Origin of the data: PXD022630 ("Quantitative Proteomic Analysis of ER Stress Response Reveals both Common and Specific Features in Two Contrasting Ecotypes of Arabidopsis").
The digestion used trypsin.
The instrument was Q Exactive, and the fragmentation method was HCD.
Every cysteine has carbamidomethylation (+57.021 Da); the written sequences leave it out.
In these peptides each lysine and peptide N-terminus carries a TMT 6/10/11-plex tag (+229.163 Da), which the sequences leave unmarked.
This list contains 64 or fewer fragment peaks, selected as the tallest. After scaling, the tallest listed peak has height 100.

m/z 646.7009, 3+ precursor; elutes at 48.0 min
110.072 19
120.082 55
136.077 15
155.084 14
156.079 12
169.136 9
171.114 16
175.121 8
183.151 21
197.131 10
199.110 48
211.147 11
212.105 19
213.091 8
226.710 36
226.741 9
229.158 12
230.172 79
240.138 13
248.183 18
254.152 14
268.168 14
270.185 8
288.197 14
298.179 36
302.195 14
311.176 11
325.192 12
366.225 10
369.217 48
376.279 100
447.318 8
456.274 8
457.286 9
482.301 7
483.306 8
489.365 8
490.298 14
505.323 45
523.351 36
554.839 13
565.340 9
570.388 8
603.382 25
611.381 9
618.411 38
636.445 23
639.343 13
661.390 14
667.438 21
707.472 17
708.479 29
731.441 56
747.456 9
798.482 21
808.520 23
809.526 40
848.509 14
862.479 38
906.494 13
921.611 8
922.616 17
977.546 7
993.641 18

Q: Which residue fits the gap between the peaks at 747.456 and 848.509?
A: Spacing 101.053 -> threonine (T), residue mass 101.048.

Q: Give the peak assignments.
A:
376.279  y1 +K
505.323  y2 +E
618.411  y3 +L
747.456  y4 +E
848.509  y5 +T
977.546  y6 +E
490.298  b2 +M[Oxidation]L
603.382  b3 +I
731.441  b4 +Q
862.479  b5 +M
667.438  b4-CH4SO
798.482  b5-CH4SO
230.172  tag ion

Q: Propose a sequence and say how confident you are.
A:
#1 M[Oxidation]LIQMVETELEK (confidence 99%)

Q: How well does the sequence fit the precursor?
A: That is an error of +9.8 ppm, since the calculated m/z is 646.6946.

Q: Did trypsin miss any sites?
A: The peptide contains none.

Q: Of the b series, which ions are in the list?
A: b2, b3, b4 and b5.